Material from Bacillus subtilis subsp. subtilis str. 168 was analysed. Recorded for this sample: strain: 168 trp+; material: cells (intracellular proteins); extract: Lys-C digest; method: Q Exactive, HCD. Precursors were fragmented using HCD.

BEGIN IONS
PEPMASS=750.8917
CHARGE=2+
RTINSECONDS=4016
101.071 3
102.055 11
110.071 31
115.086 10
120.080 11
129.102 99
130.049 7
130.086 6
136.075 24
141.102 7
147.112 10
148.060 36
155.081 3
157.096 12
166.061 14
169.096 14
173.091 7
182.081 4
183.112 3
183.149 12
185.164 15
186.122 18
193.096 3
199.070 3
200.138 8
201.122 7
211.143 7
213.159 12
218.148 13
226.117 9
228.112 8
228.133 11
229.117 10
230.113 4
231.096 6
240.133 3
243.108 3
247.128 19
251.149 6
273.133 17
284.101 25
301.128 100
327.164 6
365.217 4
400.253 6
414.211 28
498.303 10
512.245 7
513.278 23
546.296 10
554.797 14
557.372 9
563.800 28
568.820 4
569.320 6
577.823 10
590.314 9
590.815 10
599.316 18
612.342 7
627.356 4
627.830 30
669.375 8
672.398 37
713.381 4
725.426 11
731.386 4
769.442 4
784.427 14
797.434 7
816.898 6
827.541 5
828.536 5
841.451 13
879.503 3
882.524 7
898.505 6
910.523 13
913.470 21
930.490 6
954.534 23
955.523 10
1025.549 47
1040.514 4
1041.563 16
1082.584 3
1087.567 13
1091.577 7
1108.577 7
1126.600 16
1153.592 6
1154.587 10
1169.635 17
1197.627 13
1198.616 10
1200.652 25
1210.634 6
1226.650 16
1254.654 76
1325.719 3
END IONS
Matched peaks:
102.06: imm(E)
110.07: imm(H)
129.10: int GV-CO
130.05: y1-H2O
136.08: imm(Y)
148.06: y1
155.08: int TA-H2O
157.10: int GV
173.09: int TA
185.16: int IV-CO
213.16: int IV
228.13: int AGV
229.12: y2-H2O
230.11: int TAG
247.13: y2
251.15: int HI
273.13: a2
301.13: b2
414.21: b3
513.28: b4
554.80: b10-H2O++
563.80: b10++
590.31: b11-H2O++
590.82: b11-H2O++ isotope
599.32: b11++
627.83: b12++
669.38: b5
769.44: a7
797.43: b7
882.52: a8
910.52: b8
1025.55: b9
1087.57: y11
1108.58: b10-H2O
1126.60: b10
1169.64: a11
1197.63: b11
1200.65: y12
1226.65: a12
1254.65: b12
Best candidate: YHIVRGALDTAGVE
Certainty: 0.99
PTMs: none; Elemental formula: C66H105N19O21; Error: -2.9 ppm; Bonds covered: 11 of 13; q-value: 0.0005; Species: Bacillus subtilis; Measured neutral mass: 1499.769 Da; Cleavage: one end was not made by the enzyme; Order not shown by the fragments: Y1-H2, G6-A7